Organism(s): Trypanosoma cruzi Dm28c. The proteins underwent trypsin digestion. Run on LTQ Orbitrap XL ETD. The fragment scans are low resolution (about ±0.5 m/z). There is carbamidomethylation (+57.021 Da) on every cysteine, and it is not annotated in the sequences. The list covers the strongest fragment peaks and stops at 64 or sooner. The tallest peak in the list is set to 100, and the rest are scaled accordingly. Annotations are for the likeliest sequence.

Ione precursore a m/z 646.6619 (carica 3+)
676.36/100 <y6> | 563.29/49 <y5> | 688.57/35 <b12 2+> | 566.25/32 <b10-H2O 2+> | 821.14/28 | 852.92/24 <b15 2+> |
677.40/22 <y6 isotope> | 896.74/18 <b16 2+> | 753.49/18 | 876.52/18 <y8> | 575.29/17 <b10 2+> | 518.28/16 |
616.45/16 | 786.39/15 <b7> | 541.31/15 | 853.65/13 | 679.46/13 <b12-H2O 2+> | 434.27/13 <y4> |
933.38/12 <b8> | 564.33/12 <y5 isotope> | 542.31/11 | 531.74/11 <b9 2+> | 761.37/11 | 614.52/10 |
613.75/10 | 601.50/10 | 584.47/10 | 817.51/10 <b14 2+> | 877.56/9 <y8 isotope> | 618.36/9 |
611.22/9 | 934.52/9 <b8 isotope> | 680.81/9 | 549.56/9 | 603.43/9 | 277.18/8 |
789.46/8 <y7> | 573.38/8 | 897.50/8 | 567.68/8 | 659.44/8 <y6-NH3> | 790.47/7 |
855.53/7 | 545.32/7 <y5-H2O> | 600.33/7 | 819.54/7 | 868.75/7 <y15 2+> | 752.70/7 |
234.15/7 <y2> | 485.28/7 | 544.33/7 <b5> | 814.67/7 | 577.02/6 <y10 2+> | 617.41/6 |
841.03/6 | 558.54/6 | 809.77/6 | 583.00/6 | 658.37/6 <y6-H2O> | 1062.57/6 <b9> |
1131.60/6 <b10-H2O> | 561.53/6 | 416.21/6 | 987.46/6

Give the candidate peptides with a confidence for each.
{"SDVNKELFESLLEEASK": "firm, 99%"}